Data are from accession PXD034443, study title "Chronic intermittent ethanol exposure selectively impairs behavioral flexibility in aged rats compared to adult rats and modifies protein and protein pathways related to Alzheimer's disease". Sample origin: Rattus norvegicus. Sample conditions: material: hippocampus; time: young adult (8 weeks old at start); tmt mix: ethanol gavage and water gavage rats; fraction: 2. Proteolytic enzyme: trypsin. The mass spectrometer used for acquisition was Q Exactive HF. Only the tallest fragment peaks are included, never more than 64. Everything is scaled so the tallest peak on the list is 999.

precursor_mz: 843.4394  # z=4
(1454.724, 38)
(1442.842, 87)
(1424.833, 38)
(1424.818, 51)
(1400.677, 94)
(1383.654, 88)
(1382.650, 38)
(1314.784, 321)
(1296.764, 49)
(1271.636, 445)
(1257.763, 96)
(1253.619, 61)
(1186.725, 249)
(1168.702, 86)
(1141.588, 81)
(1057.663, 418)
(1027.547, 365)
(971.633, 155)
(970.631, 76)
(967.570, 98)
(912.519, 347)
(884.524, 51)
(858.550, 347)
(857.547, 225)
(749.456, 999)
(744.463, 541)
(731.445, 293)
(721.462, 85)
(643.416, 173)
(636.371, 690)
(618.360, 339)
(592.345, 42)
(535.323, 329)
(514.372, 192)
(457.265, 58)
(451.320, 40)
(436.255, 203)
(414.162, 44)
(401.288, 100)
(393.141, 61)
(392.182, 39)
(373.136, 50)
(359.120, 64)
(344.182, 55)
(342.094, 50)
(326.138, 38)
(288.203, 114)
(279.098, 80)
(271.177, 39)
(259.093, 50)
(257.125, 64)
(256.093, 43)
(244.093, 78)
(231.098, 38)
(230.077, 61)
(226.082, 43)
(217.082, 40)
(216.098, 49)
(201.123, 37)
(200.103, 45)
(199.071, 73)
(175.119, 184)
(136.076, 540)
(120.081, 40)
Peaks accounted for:
175.119 y1+
288.203 y2+
401.288 y3+
514.372 y4+
643.416 y5+
744.463 y6+
857.547 y7+
970.631 y8+
1057.663 y9+
436.255 b1+
535.323 b2+
636.371 b3+
749.456 b4+
912.519 b5+
1027.547 b6+
1141.588 b7+
271.177 y2-NH3+
1168.702 y10-NH3+
1296.764 y12-NH3+
1424.818 y13-NH3+
618.360 b3-H2O+
731.445 b4-H2O+
1382.650 b9-NH3+
721.462 a4+
884.524 a5+
199.071 internal SE-H2O
200.103 internal AQ
201.123 internal VT
216.098 internal QS
217.082 internal SE
226.082 internal NE-H2O
230.077 internal DN
231.098 internal TE
244.093 internal NE
257.125 internal AQG
259.093 internal EE
279.098 internal YD
344.182 internal LTE
359.120 internal DNE
373.136 internal NEE
392.182 internal LYD
393.141 internal YDN
457.265 internal LLTE
136.076 immonium Y
Putative IDs:
1. [TMTpro]-MVTLYDNEEVGSESAQGAQSLLTELILR | 0.99
Monoisotopic mass: 3369.7298 Da
Precursor mass error: -0.4 ppm
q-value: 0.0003
Protein: Aspartyl aminopeptidase (Dnpep, A6JW17)
Protein positions: 299-326
Residues whose order the peaks leave open: E8-Q19